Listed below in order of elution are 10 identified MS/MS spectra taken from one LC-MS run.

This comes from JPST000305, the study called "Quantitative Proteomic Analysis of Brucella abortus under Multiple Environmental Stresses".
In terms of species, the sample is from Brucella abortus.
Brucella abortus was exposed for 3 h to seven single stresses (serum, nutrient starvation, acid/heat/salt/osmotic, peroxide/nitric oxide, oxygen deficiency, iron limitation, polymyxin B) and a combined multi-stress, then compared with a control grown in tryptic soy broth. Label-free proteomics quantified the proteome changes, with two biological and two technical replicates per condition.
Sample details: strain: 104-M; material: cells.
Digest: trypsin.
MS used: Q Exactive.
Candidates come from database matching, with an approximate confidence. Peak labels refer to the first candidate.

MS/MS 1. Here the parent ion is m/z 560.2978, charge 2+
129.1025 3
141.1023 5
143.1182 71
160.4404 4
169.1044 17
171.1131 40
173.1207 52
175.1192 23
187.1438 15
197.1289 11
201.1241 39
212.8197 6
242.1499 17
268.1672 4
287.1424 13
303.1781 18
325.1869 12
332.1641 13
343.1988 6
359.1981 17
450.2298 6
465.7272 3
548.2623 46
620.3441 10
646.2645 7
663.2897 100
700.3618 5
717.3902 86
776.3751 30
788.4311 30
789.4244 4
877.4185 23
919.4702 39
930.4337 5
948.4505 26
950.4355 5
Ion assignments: y7 (717.3902), b2 (201.1241), y9 (919.4702), y8 (788.4311), y1 (175.1192), y7^2 (359.1981), b3 (332.1641), y6 (620.3441), y4 (450.2298), y7-17 (700.3618), internal PAV (268.1672)
Likeliest peptide: SLMAPAVSTSR - 0.99
Modifications: none
Explained intensity: 34%
Backbone bonds with an ion: 6 of 10
Residues whose order the peaks leave open: S1-L2, A6-V7, S8-S10

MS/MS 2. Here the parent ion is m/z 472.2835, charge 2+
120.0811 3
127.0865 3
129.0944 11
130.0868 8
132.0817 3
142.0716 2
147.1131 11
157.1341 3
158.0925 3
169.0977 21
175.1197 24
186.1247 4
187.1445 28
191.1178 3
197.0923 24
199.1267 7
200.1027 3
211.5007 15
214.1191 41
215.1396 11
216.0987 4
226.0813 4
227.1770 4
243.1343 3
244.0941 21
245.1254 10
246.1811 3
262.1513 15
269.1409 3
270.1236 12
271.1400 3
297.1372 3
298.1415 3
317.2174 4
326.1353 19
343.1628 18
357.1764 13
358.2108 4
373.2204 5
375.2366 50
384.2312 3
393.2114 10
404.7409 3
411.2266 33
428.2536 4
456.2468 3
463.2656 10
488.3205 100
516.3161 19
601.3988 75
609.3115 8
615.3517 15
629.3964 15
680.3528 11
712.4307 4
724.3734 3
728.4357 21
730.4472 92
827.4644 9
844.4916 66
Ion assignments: y4 (488.3205), y6 (730.4472), y5 (601.3988), y7 (844.4916), y3 (375.2366), b2 (214.1191), y1 (175.1197), b2-17 (197.0923), internal NE (244.0941), b3-17 (326.1353), b3 (343.1628), y2 (262.1513), internal NEL (357.1764), internal EL-28 (215.1396), y2-17 (245.1254), y7-17 (827.4644), y6-18 (712.4307), internal NE-18 (226.0813), internal LI (227.1770), a4 (428.2536), internal NE-28 (216.0987), y3-17 (358.2108), a2 (186.1247), b4 (456.2468), internal EL (243.1343), y1-17 (158.0925)
Likeliest peptide: VNELILSR - 0.99
Modifications: none
Explained intensity: 67%
Backbone bonds with an ion: 7 of 7
Residues whose order the peaks leave open: none

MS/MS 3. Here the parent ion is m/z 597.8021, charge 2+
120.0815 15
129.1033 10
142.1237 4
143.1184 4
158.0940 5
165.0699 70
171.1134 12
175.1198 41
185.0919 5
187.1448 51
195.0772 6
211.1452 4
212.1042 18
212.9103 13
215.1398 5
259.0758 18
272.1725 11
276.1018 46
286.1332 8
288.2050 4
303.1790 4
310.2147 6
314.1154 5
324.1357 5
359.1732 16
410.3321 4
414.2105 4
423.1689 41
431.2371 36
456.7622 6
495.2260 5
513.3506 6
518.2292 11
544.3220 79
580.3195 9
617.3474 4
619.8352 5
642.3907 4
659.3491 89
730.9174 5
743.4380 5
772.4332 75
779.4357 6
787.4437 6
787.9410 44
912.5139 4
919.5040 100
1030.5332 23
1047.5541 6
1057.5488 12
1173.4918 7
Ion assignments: y8 (919.5040), y6 (659.3491), y5 (544.3220), y7 (772.4332), b2 (276.1018), b3 (423.1689), y1 (175.1198), y4 (431.2371), y9-17 (1030.5332), b2-17 (259.0758), b2-64 (212.1042), b3-64 (359.1732), imm. F (120.0815), internal LG (171.1134), y9 (1047.5541), y1-17 (158.0940), y4-17 (414.2105), internal LG-28 (143.1184), y2 (303.1790)
Likeliest peptide: M(ox)QFIDLGAQR - 0.99
Modifications: oxidation on M1
Explained intensity: 64%
Backbone bonds with an ion: 8 of 9
Residues whose order the peaks leave open: G7-A8

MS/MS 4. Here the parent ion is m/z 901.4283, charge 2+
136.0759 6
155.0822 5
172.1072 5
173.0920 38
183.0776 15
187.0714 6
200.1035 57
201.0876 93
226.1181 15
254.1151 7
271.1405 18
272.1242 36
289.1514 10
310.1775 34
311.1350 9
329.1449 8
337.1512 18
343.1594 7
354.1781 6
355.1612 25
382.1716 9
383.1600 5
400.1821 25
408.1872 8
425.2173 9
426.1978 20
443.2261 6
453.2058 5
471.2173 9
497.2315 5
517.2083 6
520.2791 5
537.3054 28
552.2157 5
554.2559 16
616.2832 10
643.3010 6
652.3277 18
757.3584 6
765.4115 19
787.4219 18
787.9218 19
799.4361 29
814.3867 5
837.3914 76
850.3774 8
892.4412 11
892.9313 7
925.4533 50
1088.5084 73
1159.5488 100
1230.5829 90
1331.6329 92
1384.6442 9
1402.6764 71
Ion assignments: y9 (1159.5488), b2 (201.0876), y11 (1331.6329), y10 (1230.5829), y8 (1088.5084), y12 (1402.6764), internal AQ (200.1035), y7 (925.4533), a2 (173.0920), b3 (272.1242), y2 (310.1775), y4 (537.3054), b4 (400.1821), y6 (765.4115), y5 (652.3277), internal AQA (271.1405), b6-18 (554.2559), b2-18 (183.0776), b4-18 (382.1716), internal EAQ-18 (311.1350), b5 (471.2173), y12-18 (1384.6442), internal EAQ (329.1449), b3-18 (254.1151), internal DQV (343.1594), imm. Y (136.0759), internal C(cam)LDQ (517.2083), y13-17^2 (757.3584), b7 (643.3010), a5 (443.2261), y4-17 (520.2791), b4-17 (383.1600), internal YC(cam)LD (552.2157), b5-18 (453.2058), internal AQ-28 (172.1072)
Likeliest peptide: AEAQATAAYC(cam)LDQVYK - 0.99
Modifications: carbamidomethylation on C10
Explained intensity: 76%
Backbone bonds with an ion: 12 of 15
Residues whose order the peaks leave open: A1-E2, Q13-V14, Y15-K16

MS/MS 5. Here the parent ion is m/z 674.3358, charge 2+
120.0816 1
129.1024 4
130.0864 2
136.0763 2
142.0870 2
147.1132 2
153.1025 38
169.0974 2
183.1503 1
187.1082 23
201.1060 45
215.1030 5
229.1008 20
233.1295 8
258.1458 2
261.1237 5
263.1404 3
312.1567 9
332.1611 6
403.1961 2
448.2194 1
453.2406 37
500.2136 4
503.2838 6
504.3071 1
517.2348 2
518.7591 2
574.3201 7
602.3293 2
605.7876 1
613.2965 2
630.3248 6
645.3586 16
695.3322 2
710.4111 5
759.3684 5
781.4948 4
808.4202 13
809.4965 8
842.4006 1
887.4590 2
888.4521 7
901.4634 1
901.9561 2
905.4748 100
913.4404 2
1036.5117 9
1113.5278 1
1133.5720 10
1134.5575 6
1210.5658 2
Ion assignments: y8 (905.4748), internal PM-28 (201.1060), y8^2 (453.2406), a2 (187.1082), internal PM (229.1008), y6 (645.3586), y7 (808.4202), y10 (1133.5720), y9 (1036.5117), b3 (312.1567), internal PY-28 (233.1295), y8-17 (888.4521), y5 (574.3201), internal PYA (332.1611), y4 (503.2838), internal PYAANL (630.3248), b2 (215.1030), internal PY (261.1237), y1-18 (129.1024), y1 (147.1132), y8-18 (887.4590), imm. Y (136.0763), internal PYAA (403.1961), y1-17 (130.0864), y9^2 (518.7591), y2-18 (258.1458)
Likeliest peptide: DVPMPYAANLEK - 0.99
Modifications: none
Explained intensity: 77%
Backbone bonds with an ion: 8 of 11
Residues whose order the peaks leave open: D1-V2, N9-E11

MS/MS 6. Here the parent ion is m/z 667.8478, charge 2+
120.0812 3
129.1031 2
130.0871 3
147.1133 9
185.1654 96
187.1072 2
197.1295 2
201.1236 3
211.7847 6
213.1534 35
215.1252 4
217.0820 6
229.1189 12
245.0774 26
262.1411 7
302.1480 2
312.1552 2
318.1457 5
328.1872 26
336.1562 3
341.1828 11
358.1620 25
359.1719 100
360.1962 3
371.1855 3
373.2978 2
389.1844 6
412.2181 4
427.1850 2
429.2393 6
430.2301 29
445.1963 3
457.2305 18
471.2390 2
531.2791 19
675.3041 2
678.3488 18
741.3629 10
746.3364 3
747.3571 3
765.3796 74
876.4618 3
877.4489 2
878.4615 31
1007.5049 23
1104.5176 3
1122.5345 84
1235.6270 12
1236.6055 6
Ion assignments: a2 (185.1654), y10 (1122.5345), y7 (765.3796), y8 (878.4615), y4 (430.2301), internal DE (245.0774), b3 (328.1872), internal LDE (358.1620), y9 (1007.5049), y5 (531.2791), y6 (678.3488), b4 (457.2305), y11 (1235.6270), internal LD (229.1189), y3-18 (341.1828), y1 (147.1133), y2 (262.1411), internal DE-28 (217.0820), internal SFT-18 (318.1457), y4-18 (412.2181), internal IS (201.1236), y1-17 (130.0871), internal DEIS (445.1963), y10-18 (1104.5176), internal SFT (336.1562), imm. F (120.0812), y1-18 (129.1031)
Likeliest peptide: VLDEISFTAPDK - 0.99
Modifications: none
Explained intensity: 73%
Backbone bonds with an ion: 10 of 11
Residues whose order the peaks leave open: A9-P10

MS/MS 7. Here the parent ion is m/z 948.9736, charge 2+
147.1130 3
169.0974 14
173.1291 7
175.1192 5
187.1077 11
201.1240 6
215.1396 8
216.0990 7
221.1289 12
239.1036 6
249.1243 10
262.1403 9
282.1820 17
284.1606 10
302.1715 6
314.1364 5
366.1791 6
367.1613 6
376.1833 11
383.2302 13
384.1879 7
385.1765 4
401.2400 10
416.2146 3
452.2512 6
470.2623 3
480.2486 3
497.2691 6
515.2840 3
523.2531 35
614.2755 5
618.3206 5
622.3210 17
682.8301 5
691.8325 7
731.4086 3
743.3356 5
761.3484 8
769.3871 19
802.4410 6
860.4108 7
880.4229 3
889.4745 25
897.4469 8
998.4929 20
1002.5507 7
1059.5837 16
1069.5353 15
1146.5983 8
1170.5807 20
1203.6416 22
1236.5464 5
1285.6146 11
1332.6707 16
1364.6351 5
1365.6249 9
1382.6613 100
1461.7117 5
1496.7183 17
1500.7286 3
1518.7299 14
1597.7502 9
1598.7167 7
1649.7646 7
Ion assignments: y12 (1382.6613), y4 (523.2531), y10 (1170.5807), y8 (998.4929), y6 (769.3871), y5 (622.3210), b3-18 (282.1820), y9 (1069.5353), b2-18 (169.0974), b4-18 (383.2302), y3 (376.1833), y11 (1285.6146), b2 (187.1077), internal SIT-18 (284.1606), b4 (401.2400), y2 (262.1403), y14 (1597.7502), y12-17 (1365.6249), internal IT (215.1396), y7 (897.4469), y12^2 (691.8325), internal TN (216.0990), internal SI-28 (173.1291), internal SIT (302.1715), b5-18 (497.2691), internal SI (201.1240), internal PDT (314.1364), internal PDTATQ (614.2755), y12-18^2 (682.8301), internal SITN (416.2146), b5 (515.2840), y7-17 (880.4229), y1 (147.1130)
Likeliest peptide: VSITNPDTATQFVFNDK - 0.99
Modifications: none
Explained intensity: 62%
Backbone bonds with an ion: 15 of 16
Residues whose order the peaks leave open: V1-S2
Likely interfering peptide: TFMGEEGSGISAIETAAAR [z=2] - y1 (175.1192), b2 (249.1243), y6 (618.3206), y7 (731.4086), y8 (802.4410), y9 (889.4745), y11 (1059.5837), y13 (1203.6416), y14 (1332.6707), y15 (1461.7117)

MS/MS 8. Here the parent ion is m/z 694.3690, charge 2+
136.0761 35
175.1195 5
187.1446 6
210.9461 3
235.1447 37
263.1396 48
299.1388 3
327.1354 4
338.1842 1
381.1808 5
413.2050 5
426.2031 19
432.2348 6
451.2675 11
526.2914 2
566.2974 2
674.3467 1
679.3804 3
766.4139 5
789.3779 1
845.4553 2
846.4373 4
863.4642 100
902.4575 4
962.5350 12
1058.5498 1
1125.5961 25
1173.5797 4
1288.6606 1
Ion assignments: y7 (863.4642), b2 (263.1396), a2 (235.1447), imm. Y (136.0761), y9 (1125.5961), b3 (426.2031), y8 (962.5350), y3 (451.2675), y7^2 (432.2348), y6 (766.4139), internal PSID (413.2050), y1 (175.1195), internal YY (327.1354), y7-17 (846.4373), internal YY-28 (299.1388), y5 (679.3804), y4 (566.2974), y7-18 (845.4553), internal PSIDI (526.2914), y10 (1288.6606), y2 (338.1842)
Likeliest peptide: VYYVPSIDIYR - 0.99
Modifications: none
Explained intensity: 93%
Backbone bonds with an ion: 10 of 10
Residues whose order the peaks leave open: none

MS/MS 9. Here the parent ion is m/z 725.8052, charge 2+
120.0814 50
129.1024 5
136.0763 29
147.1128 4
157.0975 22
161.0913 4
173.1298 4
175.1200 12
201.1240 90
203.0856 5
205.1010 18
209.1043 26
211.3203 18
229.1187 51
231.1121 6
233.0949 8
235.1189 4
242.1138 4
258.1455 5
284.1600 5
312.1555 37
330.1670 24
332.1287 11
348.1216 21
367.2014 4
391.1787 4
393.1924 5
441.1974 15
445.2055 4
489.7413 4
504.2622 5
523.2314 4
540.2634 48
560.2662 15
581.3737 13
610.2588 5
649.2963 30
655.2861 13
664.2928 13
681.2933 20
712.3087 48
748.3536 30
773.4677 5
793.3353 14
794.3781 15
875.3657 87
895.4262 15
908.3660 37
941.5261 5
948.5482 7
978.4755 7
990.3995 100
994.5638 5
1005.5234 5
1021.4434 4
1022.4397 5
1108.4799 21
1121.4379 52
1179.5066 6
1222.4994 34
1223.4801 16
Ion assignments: y8 (990.3995), a2 (201.1240), y7 (875.3657), y9 (1121.4379), b2 (229.1187), imm. F (120.0814), y4 (540.2634), y6 (712.3087), b3-18 (312.1555), y10 (1222.4994), imm. Y (136.0763), b3 (330.1670), internal TMD (348.1216), internal TM-28 (205.1010), y5 (655.2861), y1 (175.1200), internal TM (233.0949), y3 (393.1924), y4-17 (523.2314)
Likeliest peptide: DLTMDYGDFSMR - 0.99
Modifications: none
Explained intensity: 62%
Backbone bonds with an ion: 9 of 11
Residues whose order the peaks leave open: D1-L2, S10-M11
Likely interfering peptide: GTHDAQALYSFLTAHPTSNAA [z=3] - y2 (161.0913), y6 (560.2662), b6 (610.2588), b7 (681.2933), b8 (794.3781)

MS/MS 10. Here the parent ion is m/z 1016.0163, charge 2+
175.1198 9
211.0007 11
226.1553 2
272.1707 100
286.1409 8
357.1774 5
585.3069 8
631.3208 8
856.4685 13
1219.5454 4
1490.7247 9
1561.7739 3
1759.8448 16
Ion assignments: y2 (272.1707), b17 (1759.8448), y7 (856.4685), y13 (1490.7247), y1 (175.1198), y5 (631.3208), internal PKPFD (585.3069), b3 (286.1409), internal DGLA (357.1774), y14 (1561.7739), internal PK (226.1553)
Likeliest peptide: IDGLAAGADDYLPKPFDPR - 0.90
Modifications: none
Explained intensity: 92%
Backbone bonds with an ion: 7 of 18
Residues whose order the peaks leave open: I1-G3, L4-A5, G7-L12, P13-K14, P15-D17